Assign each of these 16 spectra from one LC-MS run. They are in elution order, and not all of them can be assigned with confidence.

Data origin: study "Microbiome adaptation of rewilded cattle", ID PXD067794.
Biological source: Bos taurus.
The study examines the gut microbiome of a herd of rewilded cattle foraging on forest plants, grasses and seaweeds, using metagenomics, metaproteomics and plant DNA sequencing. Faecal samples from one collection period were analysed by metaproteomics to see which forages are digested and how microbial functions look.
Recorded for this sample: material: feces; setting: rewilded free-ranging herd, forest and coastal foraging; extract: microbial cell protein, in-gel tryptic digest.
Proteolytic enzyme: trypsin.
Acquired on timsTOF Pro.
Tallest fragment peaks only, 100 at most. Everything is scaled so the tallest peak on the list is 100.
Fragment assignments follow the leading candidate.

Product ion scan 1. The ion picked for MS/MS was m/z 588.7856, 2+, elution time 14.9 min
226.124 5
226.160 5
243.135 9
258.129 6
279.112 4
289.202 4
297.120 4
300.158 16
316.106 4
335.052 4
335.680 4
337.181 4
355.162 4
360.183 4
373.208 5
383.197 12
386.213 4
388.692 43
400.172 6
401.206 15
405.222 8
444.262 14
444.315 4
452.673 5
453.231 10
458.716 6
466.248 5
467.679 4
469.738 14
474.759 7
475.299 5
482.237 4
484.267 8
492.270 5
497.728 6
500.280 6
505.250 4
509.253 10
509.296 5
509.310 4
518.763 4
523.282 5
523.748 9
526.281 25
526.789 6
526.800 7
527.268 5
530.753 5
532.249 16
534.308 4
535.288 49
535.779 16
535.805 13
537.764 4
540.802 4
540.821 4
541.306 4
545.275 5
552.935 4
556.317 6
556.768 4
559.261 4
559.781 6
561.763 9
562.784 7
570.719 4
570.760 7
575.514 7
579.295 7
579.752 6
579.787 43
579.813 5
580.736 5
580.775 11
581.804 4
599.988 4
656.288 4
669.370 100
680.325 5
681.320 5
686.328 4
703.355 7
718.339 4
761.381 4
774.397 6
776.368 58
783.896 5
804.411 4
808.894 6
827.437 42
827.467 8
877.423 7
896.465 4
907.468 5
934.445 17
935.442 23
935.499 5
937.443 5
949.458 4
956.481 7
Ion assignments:
| m/z | ion |
|---|---|
| 776.368 | y6 |
| 388.692 | y6^2 |
| 877.423 | y7 |
| 934.445 | y8 |
| 532.249 | y9^2 |
| 243.135 | b2 |
| 300.158 | b3 |
| 401.206 | b4 |
| 458.716 | y8-H2O^2 |
| 383.197 | b4-H2O |
| 373.208 | a4 |
| 579.787 | prec-H2O^2 |
Best match: LEGTP[Oxidation]QC[Carbamidomethyl]SLR
Match probability: 25%

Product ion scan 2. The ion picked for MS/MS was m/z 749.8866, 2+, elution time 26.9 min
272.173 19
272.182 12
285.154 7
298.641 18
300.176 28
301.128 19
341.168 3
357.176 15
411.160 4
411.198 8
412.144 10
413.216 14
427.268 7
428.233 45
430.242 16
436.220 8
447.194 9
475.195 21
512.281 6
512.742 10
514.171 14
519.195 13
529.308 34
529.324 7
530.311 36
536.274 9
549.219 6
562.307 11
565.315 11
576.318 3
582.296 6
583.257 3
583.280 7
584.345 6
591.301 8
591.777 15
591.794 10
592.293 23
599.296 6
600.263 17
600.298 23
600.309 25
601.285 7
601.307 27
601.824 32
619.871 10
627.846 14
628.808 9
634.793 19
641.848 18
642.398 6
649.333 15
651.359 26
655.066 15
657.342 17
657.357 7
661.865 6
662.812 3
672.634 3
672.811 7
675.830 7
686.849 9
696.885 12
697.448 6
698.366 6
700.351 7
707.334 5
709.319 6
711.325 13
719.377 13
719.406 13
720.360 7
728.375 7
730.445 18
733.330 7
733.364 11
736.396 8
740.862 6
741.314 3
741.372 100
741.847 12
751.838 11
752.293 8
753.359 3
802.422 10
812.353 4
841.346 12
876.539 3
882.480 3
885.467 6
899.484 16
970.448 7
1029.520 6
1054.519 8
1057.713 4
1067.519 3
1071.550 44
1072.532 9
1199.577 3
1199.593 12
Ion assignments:
| m/z | ion |
|---|---|
| 529.308 | y4 |
| 642.398 | y5 |
| 899.484 | y7 |
| 1071.550 | y9 |
| 536.274 | y9^2 |
| 1199.593 | y10 |
| 600.309 | y10^2 |
| 300.176 | b2 |
| 428.233 | b3 |
| 970.448 | b8 |
| 1067.519 | b9 |
| 512.281 | y4-NH3 |
| 882.480 | y7-NH3 |
| 1054.519 | y9-NH3 |
| 591.301 | y10-H2O^2 |
| 591.794 | y10-NH3^2 |
| 411.198 | b3-NH3 |
| 583.257 | b5-NH3 |
| 272.173 | a2 |
| 741.372 | prec-NH3^2 |
Best match: WLQGN[Deamidated]QELPREK
Match probability: 70%
Lower-ranked matches: WLQGNQ[Deamidated]ELPREK (20%)
Same sequence; the site is what is uncertain.

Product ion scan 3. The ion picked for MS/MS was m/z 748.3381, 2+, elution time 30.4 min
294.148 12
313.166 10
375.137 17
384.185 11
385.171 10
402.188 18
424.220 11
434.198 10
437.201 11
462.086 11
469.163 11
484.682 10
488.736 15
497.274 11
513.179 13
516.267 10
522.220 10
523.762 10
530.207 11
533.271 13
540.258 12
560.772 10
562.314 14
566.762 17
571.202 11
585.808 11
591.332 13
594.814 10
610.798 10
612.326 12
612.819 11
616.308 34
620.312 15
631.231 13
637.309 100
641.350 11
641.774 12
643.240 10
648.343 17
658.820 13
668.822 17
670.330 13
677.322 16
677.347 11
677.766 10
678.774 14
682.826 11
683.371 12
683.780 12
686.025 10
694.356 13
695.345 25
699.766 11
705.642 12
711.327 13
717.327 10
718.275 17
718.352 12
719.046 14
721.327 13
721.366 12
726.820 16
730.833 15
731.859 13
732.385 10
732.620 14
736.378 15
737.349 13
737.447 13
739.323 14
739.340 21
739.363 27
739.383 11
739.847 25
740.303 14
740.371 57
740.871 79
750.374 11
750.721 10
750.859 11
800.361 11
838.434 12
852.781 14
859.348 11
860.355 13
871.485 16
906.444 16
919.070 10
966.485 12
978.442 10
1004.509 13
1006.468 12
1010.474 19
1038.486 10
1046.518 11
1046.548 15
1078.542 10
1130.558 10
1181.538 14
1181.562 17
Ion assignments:
| m/z | ion |
|---|---|
| 540.258 | y3 |
| 637.309 | y4 |
| 736.378 | y5 |
| 966.485 | y7 |
| 1181.562 | y9 |
| 530.207 | b5 |
| 859.348 | b8 |
| 610.798 | y10-H2O^2 |
| 513.179 | b5-NH3 |
| 739.323 | prec-H2O^2 |
Best match: C[Carbamidomethyl]PGSQETVPW[Oxidation]YR
Match probability: 35%

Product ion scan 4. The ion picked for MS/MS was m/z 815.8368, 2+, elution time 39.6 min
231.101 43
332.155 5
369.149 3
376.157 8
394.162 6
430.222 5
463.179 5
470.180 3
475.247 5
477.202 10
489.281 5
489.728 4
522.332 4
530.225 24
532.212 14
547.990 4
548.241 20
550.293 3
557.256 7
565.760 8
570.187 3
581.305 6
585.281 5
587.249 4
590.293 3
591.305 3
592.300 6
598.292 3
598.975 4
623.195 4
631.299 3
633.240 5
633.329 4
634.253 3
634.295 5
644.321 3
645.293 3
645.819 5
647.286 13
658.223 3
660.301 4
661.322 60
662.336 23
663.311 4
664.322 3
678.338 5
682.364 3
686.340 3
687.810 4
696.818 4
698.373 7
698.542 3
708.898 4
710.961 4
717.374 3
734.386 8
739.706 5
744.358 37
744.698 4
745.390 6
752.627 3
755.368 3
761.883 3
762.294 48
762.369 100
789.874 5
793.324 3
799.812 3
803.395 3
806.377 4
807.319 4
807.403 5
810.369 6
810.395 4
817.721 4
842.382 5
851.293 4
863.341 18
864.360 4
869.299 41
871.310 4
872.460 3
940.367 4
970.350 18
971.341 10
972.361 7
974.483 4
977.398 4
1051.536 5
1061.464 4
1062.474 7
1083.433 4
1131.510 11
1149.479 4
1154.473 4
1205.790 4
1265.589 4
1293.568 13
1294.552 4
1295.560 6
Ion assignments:
| m/z | ion |
|---|---|
| 231.101 | y2 |
| 394.162 | y3 |
| 869.299 | y7 |
| 970.350 | y8 |
| 1083.433 | y9 |
| 1154.473 | y10 |
| 376.157 | b3 |
| 477.202 | b4 |
| 548.241 | b5 |
| 661.322 | b6 |
| 762.369 | b7 |
| 851.293 | y7-H2O |
| 530.225 | b5-H2O |
| 698.373 | b7-CH4SO |
| 744.358 | b7-H2O |
| 633.329 | a6 |
| 807.319 | prec-NH3^2 |
Best match: M[Oxidation]VETALTP[Oxidation]DSC[Carbamidomethyl]YPD
Match probability: 70%

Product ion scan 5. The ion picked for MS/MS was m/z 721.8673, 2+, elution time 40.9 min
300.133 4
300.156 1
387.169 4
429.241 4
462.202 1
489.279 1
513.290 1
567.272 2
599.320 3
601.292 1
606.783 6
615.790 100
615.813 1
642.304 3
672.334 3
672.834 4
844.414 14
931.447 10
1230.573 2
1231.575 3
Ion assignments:
| m/z | ion |
|---|---|
| 489.279 | y4 |
| 844.414 | y7 |
| 931.447 | y8 |
| 567.272 | y9^2 |
| 1230.573 | y10 |
| 615.790 | y10^2 |
| 672.334 | y11^2 |
| 599.320 | b5 |
| 601.292 | y5-NH3 |
| 606.783 | y10-H2O^2 |
| 300.133 | internal PW[Oxidation] |
| 387.169 | internal PW[Oxidation]S |
| 672.834 | y11^2 13C |
Best match: VLPW[Oxidation]SPEEVNTR
Match probability: 35%
Lower-ranked matches: VLP[Oxidation]WSPEEVNTR (5%)
Same sequence; the site is what is uncertain.

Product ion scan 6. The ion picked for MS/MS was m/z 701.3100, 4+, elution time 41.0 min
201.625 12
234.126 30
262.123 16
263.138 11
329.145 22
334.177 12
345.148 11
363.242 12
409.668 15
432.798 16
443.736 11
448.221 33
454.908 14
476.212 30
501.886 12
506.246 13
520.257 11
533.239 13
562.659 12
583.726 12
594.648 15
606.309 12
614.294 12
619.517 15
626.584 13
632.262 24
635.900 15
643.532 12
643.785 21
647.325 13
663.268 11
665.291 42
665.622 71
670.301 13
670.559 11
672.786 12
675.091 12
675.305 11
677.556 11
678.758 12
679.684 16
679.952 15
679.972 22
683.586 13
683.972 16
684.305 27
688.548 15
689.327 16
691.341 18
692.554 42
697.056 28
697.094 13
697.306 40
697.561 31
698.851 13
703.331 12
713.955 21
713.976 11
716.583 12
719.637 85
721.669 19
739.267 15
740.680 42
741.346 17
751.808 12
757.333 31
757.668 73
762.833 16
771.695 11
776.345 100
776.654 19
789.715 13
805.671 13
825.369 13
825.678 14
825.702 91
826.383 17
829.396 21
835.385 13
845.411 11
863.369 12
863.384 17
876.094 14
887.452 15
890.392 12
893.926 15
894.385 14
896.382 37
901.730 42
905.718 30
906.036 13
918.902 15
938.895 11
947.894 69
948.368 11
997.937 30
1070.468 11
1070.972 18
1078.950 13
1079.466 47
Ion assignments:
| m/z | ion |
|---|---|
| 675.305 | y11^2 |
| 890.392 | y14^2 |
| 947.894 | y15^2 |
| 632.262 | y15^3 |
| 665.291 | y16^3 |
| 1078.950 | y17^2 |
| 719.637 | y17^3 |
| 757.333 | y18^3 |
| 776.345 | y19^3 |
| 825.369 | y20^3 |
| 863.384 | y21^3 |
| 901.730 | y22^3 |
| 329.145 | b3 |
| 476.212 | b4 |
| 533.239 | b5 |
| 938.895 | y15-H2O^2 |
| 448.221 | a4 |
| 697.056 | prec-NH3^4 |
| 334.177 | internal GIY |
| 665.622 | y16^3 13C |
| 697.306 | prec-NH3^4 13C |
| 697.561 | prec-NH3^4 13C2 |
| 757.668 | y18^3 13C |
Best match: VDNFGIYVDNYH[Oxidation]C[Carbamidomethyl]DVNDKVSC[Carbamidomethyl]PR
Match probability: 25%

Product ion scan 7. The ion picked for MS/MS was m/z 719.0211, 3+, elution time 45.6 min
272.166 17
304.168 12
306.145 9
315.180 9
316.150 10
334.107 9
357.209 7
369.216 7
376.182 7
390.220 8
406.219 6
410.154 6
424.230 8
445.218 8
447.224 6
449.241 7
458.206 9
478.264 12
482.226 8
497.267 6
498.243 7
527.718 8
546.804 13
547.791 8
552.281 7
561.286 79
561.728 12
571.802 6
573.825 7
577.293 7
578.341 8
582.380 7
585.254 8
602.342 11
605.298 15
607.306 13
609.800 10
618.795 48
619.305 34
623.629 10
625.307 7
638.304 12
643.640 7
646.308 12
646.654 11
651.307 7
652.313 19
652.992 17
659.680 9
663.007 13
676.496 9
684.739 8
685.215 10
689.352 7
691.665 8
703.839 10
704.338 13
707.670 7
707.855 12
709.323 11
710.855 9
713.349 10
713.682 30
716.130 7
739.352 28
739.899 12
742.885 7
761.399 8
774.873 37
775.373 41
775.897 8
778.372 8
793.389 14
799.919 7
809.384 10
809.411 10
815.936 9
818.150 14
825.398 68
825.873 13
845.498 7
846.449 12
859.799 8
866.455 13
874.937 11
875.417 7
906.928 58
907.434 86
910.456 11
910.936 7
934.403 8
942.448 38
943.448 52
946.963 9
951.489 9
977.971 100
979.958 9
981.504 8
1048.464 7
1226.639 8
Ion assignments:
| m/z | ion |
|---|---|
| 602.342 | y4 |
| 703.839 | y12^2 |
| 739.352 | y13^2 |
| 774.873 | y14^2 |
| 825.398 | y15^2 |
| 906.928 | y16^2 |
| 942.448 | y17^2 |
| 977.971 | y18^2 |
| 652.313 | y18^3 |
| 272.166 | b3 |
| 607.306 | b6 |
| 713.349 | prec-NH3^3 |
| 306.145 | internal AAY |
| 704.338 | y12^2 13C |
| 775.373 | y14^2 13C |
| 907.434 | y16^2 13C |
Best match: SLAAYTAAC[Carbamidomethyl]QAAGM[Oxidation]AVKPW[Oxidation]R
Match probability: 30%
Lower-ranked matches: SLAAYTAAC[Carbamidomethyl]QAAGM[Oxidation]AVKP[Oxidation]WR (10%)
Same sequence; the site is what is uncertain.

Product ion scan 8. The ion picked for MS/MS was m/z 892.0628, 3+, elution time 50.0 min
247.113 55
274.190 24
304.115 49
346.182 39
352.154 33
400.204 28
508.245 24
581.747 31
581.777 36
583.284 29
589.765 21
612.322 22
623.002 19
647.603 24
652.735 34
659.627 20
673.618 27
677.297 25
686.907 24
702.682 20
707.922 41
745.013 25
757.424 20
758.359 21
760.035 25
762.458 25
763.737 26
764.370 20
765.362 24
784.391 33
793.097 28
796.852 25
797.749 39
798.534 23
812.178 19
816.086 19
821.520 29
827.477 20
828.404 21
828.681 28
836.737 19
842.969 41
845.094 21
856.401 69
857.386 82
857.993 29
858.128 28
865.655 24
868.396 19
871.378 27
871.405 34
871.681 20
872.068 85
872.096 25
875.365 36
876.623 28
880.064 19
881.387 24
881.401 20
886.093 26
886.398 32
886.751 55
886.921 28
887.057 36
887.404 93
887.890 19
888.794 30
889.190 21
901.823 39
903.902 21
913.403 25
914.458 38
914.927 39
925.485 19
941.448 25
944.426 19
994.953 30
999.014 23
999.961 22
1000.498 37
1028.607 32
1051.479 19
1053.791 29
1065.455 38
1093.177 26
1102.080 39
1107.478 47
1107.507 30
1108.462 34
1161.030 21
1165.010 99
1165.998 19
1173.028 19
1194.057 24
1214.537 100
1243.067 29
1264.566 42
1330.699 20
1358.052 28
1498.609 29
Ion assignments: no assignments
Best match: no confident match

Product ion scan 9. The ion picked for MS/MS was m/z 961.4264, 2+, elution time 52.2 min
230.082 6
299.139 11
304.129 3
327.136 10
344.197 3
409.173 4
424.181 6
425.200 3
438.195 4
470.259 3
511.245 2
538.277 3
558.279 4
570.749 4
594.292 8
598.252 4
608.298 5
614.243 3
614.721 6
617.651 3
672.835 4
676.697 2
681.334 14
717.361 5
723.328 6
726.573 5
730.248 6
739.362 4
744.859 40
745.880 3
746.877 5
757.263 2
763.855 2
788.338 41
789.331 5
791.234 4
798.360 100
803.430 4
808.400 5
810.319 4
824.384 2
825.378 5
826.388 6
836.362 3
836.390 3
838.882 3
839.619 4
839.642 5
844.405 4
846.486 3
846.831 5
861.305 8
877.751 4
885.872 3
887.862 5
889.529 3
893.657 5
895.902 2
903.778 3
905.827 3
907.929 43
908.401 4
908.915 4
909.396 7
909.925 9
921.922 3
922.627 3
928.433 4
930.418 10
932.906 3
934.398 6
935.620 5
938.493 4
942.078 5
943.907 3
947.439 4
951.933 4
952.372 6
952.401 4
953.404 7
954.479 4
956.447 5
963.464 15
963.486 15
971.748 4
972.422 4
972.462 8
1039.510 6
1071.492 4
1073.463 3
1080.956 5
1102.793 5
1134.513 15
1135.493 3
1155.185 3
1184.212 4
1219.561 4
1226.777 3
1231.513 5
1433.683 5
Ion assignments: no assignments
Best match: unassigned

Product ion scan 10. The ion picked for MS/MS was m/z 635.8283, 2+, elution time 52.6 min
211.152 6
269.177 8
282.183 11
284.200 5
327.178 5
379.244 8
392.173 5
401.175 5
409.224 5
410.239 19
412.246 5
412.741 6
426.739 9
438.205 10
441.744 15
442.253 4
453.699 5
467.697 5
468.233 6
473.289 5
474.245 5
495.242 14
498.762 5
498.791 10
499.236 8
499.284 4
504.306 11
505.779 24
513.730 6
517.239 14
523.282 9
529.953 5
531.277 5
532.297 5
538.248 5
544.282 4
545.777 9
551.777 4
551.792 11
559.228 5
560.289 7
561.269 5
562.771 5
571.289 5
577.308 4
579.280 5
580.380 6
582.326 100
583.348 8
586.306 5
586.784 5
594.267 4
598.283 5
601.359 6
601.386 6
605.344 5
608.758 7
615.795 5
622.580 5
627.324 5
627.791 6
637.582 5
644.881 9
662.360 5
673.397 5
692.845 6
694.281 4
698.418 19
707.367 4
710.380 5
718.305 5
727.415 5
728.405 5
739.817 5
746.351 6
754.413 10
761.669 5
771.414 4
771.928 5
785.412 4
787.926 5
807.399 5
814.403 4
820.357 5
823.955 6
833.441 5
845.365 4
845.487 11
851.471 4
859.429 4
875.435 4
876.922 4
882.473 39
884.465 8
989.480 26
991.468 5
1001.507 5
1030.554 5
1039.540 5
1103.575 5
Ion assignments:
| m/z | ion |
|---|---|
| 517.239 | y4 |
| 989.480 | y8 |
| 495.242 | y8^2 |
| 551.777 | y9^2 |
| 282.183 | b3 |
| 754.413 | b7 |
| 851.471 | b8 |
| 499.236 | y4-H2O |
| 438.205 | y7-NH3^2 |
| 833.441 | b8-H2O |
| 627.324 | prec-NH3^2 |
Best match: APIPDLFPP[Oxidation]C[Carbamidomethyl]K
Match probability: 15%
Lower-ranked matches: APIPDLFP[Oxidation]PC[Carbamidomethyl]K (15%)
Same sequence; the site is what is uncertain.

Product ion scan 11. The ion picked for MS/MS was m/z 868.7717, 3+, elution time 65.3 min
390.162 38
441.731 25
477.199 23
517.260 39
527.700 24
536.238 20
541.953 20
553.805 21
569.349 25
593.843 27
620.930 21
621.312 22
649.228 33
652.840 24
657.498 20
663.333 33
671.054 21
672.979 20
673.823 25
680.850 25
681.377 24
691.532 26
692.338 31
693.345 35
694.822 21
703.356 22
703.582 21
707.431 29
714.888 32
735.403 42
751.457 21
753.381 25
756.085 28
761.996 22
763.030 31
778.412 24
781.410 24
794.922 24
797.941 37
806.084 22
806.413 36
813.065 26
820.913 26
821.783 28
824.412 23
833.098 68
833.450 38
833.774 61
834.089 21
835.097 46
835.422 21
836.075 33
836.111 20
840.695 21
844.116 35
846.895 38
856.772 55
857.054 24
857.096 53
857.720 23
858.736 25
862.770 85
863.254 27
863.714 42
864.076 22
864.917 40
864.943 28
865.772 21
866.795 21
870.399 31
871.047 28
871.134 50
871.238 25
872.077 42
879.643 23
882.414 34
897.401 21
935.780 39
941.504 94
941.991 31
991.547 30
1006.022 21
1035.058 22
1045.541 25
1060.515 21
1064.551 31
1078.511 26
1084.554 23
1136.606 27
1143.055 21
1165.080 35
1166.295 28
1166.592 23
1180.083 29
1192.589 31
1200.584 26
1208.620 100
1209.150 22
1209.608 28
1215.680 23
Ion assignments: no assignments
Best match: not identified

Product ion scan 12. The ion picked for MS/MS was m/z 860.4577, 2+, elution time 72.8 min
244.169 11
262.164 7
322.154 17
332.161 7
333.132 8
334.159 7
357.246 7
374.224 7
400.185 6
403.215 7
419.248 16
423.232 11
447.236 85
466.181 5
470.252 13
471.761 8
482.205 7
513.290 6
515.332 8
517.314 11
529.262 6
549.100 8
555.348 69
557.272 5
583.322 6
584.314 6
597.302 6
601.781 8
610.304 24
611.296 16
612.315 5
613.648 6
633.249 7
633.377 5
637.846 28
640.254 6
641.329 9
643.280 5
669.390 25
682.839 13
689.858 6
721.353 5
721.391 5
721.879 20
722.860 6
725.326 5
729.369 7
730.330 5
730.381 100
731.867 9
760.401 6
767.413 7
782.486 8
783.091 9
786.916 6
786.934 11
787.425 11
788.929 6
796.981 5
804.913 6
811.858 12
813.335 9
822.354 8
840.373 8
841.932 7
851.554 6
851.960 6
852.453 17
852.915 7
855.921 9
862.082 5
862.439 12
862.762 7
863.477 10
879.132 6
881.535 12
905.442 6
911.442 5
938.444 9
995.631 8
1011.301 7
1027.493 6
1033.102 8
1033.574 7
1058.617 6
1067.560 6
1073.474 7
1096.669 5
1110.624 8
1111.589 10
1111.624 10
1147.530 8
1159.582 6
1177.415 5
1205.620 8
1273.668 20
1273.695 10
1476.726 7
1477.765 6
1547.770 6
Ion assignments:
| m/z | ion |
|---|---|
| 244.169 | y2 |
| 357.246 | y3 |
| 555.348 | y5 |
| 669.390 | y6 |
| 782.486 | y7 |
| 881.535 | y8 |
| 1110.624 | y10 |
| 1273.668 | y11 |
| 730.381 | y12^2 |
| 786.934 | y13^2 |
| 447.236 | b3 |
| 610.304 | b4 |
| 725.326 | b5 |
| 938.444 | b7 |
| 1476.726 | b12 |
| 721.391 | y12-H2O^2 |
| 721.879 | y12-NH3^2 |
| 822.354 | b6-NH3 |
| 419.248 | a3 |
| 851.960 | prec-NH3^2 |
| 1111.624 | y10 13C |
Best match: FLWYN[Deamidated]NVINPTLPK
Match probability: 85%
Lower-ranked matches: FLWYNN[Deamidated]VINPTLPK (15%)
Same sequence; the site is what is uncertain.
Modified residues: deamidation on N5 | Molecular formula: C84H122N18O21 | Calculated monoisotopic mass: 1718.9032 Da | Bond coverage: 11 of 13

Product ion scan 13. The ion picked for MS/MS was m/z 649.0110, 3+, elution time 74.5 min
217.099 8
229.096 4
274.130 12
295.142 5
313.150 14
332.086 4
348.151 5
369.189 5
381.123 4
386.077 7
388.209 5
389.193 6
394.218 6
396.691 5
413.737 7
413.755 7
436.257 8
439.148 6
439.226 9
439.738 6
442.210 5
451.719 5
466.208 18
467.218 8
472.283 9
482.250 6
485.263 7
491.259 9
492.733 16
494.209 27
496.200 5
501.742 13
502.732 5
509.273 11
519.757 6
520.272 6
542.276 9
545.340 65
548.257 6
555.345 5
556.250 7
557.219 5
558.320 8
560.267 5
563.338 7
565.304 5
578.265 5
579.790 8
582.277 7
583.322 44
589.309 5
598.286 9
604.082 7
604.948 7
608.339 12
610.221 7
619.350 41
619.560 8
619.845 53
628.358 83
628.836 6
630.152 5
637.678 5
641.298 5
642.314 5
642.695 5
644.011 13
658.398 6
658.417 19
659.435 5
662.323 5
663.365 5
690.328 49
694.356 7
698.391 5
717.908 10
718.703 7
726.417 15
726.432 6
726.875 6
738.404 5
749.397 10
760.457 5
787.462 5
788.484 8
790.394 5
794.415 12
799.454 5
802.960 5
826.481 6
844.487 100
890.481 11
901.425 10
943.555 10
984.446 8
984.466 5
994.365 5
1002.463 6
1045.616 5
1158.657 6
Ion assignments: no assignments
Best match: none found

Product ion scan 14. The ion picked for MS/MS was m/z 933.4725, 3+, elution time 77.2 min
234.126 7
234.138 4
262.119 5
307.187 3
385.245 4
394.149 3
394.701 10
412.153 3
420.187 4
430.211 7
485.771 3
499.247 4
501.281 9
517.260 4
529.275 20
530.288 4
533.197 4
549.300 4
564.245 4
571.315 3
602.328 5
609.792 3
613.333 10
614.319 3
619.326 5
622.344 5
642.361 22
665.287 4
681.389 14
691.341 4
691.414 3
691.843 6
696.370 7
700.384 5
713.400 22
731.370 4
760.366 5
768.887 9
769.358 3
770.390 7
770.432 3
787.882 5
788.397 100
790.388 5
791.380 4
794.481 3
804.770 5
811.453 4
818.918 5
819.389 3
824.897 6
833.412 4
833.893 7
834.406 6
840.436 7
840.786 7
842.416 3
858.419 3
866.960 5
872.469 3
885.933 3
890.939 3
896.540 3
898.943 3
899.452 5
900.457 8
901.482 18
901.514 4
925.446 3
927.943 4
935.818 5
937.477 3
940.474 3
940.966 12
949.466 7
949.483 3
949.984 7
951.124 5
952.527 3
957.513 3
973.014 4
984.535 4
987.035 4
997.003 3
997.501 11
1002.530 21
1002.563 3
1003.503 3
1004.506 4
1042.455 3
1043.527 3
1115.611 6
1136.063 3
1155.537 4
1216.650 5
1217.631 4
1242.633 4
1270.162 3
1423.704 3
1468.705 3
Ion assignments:
| m/z | ion |
|---|---|
| 420.187 | y3 |
| 691.341 | y6 |
| 788.397 | y7 |
| 394.701 | y7^2 |
| 901.482 | y8 |
| 1002.530 | y9 |
| 1115.611 | y10 |
| 622.344 | y11^2 |
| 833.412 | y15^2 |
| 1043.527 | y19^2 |
| 262.119 | b2 |
| 430.211 | b4 |
| 529.275 | b5 |
| 642.361 | b6 |
| 713.400 | b7 |
| 770.432 | b8 |
| 1468.705 | b14 |
| 770.390 | y7-H2O |
| 984.535 | y9-H2O |
| 549.300 | y10-H2O^2 |
| 613.333 | y11-H2O^2 |
| 824.897 | y15-NH3^2 |
| 696.370 | b7-NH3 |
| 840.436 | b9-NH3 |
| 952.527 | b10-H2O |
| 1216.650 | b12-H2O |
| 1217.631 | b12-NH3 |
| 234.126 | a2 |
| 501.281 | a5 |
| 412.153 | internal YTM[Oxidation] |
Best match: NFPAVLAGSLYTM[Oxidation]SSQLTLPASLC[Carbamidomethyl]P[Oxidation]K
Match probability: 70%

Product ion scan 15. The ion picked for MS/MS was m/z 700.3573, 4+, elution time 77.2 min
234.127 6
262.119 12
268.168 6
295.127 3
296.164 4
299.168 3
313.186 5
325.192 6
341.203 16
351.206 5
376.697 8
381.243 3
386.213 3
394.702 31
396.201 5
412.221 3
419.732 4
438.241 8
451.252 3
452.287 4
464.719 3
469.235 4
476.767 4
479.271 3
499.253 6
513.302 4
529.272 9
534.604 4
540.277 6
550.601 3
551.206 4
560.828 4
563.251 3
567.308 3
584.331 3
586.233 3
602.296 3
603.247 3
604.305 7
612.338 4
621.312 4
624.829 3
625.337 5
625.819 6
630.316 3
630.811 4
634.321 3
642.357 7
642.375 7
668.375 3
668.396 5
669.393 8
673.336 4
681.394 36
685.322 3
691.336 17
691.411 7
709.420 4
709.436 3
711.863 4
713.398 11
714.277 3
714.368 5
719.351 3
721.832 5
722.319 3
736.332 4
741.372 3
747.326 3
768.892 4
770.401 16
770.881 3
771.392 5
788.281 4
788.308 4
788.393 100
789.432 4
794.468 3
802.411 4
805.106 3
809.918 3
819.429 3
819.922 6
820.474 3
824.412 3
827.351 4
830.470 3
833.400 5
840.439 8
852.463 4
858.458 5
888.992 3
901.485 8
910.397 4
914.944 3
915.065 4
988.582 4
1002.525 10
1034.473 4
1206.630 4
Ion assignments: no assignments
Best match: unknown

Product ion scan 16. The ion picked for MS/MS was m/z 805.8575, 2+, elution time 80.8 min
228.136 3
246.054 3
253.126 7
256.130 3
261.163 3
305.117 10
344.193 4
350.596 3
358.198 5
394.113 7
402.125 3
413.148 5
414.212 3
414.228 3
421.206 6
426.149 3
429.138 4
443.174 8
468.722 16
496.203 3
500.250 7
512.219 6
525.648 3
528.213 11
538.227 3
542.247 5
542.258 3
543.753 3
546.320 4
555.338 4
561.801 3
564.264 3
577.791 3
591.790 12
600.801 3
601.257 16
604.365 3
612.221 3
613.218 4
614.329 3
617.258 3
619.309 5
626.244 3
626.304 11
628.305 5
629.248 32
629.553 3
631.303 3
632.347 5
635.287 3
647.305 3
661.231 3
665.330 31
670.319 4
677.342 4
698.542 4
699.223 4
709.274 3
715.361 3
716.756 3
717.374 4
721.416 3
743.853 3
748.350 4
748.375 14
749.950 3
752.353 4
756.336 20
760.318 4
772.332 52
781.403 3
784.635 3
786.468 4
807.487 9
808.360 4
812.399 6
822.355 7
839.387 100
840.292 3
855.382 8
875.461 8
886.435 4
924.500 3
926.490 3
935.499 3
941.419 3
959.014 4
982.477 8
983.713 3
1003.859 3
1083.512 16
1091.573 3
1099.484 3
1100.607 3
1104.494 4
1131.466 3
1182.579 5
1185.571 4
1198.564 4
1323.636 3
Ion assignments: no assignments
Best match: no confident match